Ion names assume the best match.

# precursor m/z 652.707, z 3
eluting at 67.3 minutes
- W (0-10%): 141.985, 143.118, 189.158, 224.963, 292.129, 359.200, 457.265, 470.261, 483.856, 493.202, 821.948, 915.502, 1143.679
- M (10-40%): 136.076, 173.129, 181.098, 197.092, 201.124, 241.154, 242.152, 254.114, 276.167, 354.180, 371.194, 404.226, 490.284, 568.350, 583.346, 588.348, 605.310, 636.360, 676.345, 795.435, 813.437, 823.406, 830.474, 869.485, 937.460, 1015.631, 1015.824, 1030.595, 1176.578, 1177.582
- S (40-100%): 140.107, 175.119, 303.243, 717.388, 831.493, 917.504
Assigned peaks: {"y1 +R": 175.119, "y2 +T": 276.167, "y3 +Q": 404.226, "y4 +K[Propionyl]": 588.348, "y5 +E": 717.388, "y5++": 359.200, "y6 +L": 830.474, "y7 +S": 917.504, "y8 +L": 1030.595, "y9 +L": 1143.679, "b2 +LQ": 242.152, "b3 +E": 371.194, "b4 +V": 470.261, "b5 +I": 583.346, "b7 +ET": 813.437, "b7-H2O": 795.435, "int(LS-CO)": 173.129, "int(LS)": 201.124, "int(IETL)": 457.265}
Best candidate: LQEVIETLLSLEK[Propionyl]QTR
Probability: 90%
Alternatives: none found
Molecular formula: C86H150N22O29; Bond coverage: 13 of 15; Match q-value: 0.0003; Protein match: 26S proteasome non-ATPase regulatory subunit 12 (PSMD12, O00232); Residues: 40-55; Protein's organism: Homo sapiens; Precursor neutral mass: 1955.099 Da

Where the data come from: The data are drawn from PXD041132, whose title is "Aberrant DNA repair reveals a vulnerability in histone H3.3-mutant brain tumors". Species: Homo sapiens. Recorded for this sample: strain: U2OS; material: cells (histone gel bands from total extract). Protease for the digest: trypsin. The instrument was Q Exactive HF, and the fragmentation method was HCD.